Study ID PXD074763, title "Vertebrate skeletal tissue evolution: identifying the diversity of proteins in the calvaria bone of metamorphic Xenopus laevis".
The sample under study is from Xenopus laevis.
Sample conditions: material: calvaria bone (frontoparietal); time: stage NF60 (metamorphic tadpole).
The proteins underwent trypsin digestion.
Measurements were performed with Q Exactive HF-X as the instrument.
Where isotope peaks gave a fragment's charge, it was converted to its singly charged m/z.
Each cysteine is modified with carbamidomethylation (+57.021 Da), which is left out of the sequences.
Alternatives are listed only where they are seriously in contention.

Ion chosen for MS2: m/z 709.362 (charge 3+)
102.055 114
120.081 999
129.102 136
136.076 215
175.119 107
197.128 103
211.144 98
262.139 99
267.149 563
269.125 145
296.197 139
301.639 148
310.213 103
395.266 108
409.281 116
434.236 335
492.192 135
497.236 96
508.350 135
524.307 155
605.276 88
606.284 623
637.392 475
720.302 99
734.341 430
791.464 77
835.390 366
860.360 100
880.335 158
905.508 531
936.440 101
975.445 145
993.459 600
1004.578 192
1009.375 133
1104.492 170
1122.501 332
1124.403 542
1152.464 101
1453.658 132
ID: IPVVVEPGNVEGTTQGDGTTR (confidence 0.99)
Molecular formula: C89H148N26O34 | Calculated monoisotopic mass: 2125.0651 Da | Cleavages seen: 15 of 20 | Protein: Complement C3 (c3.L, A0A1L8H349) | Organism: Xenopus laevis | Neutral mass: 2125.064 Da
Peaks accounted for:
102.055  imm(E)
175.119  y1+
197.128  int PV
211.144  b2+
269.125  int PGN
296.197  int PVV
310.213  b3+
395.266  int PVVV
409.281  b4+
434.236  y4+
497.236  y10++
508.350  b5+
524.307  int PVVVE
606.284  y6+
637.392  b6+
734.341  y7+
791.464  b8+
835.390  y8+
905.508  b9+
936.440  y9+
975.445  y10-H2O+
993.459  y10+
1004.578  b10+
1104.492  y11-H2O+
1122.501  y11+